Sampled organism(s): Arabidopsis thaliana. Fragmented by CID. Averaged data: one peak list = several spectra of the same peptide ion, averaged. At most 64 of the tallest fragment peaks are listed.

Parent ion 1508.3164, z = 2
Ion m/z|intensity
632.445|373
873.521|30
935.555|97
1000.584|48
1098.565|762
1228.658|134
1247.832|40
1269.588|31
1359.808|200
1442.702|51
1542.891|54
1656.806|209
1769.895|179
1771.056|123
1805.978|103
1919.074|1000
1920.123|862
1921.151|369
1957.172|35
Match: [iTRAQ8plex]-VLDALFPSVLGGTC[Carbamidomethyl]AIPGAFGC[Carbamidomethyl]GK[iTRAQ8plex] - 0.60; else other - 0.40
Peaks accounted for: b16 (1919.074), y14 (1656.806), b10 (1359.808), y15 (1769.895), b15 (1805.978)